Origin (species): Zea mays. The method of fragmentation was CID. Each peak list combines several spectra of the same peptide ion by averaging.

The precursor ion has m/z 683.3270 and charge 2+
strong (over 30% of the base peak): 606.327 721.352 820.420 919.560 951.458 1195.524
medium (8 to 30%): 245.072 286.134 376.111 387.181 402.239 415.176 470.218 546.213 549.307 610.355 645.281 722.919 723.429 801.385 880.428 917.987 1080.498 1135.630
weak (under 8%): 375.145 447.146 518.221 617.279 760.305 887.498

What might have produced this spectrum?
{"AVDEMVDGFGIGR": "99%"}

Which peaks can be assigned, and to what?
* 721.352 = y7
* 820.420 = y8
* 606.327 = y6
* 951.458 = y9
* 1195.524 = y11
* 415.176 = b4
* 546.213 = b5
* 1080.498 = y10
* 402.239 = y4
* 376.111 = internal DEM
* 286.134 = b3
* 387.181 = a4
* 245.072 = internal DE
* 549.307 = y5
* 645.281 = b6
* 617.279 = a6
* 760.305 = b7
* 518.221 = a5